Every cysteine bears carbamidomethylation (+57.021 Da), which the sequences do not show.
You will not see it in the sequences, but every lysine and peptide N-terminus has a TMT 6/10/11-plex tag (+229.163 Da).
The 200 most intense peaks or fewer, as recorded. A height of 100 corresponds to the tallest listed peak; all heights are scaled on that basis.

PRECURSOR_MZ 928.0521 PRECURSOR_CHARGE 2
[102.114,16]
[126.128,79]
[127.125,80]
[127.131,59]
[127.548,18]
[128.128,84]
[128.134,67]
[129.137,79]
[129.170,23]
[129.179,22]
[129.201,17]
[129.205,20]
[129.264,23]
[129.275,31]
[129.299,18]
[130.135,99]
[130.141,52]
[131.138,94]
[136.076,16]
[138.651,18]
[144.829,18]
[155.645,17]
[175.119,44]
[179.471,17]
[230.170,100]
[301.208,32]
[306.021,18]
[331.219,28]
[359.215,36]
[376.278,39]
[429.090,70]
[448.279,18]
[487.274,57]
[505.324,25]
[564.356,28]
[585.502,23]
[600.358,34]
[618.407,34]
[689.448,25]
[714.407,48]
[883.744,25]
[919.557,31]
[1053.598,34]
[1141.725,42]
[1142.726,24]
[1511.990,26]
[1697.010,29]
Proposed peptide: EQINPLEIALEK 99%
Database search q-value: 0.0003
Organism: Rattus norvegicus
Measured neutral mass: 1854.090 Da
Order not shown by the fragments: P5-E7
Matched peaks:
126.128: tag reporter
127.125: tag reporter
127.131: tag reporter
128.128: tag reporter
128.134: tag reporter
129.137: tag reporter
130.135: tag reporter
130.141: tag reporter
131.138: tag reporter
331.219: a1
359.215: b1
376.278: y1
487.274: b2
505.324: y2
600.358: b3
618.407: y3
689.448: y4
714.407: b4
919.557: precursor-NH3++
1053.598: b7
1141.725: y8
1142.726: y8 M+1

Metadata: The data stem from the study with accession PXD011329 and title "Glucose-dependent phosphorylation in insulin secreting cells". Derived from Rattus norvegicus. Sample conditions: strain: INS-1E; material: cell lysate; medium: Krebs-Ringer bicarbonate HEPES buffer; multiplexed conditions: high glucose 16.7 mM and low glucose 2.5 mM at 5, 30 and 60 min. The peptides come from proteins digested with trypsin. MS used: LTQ Orbitrap Elite.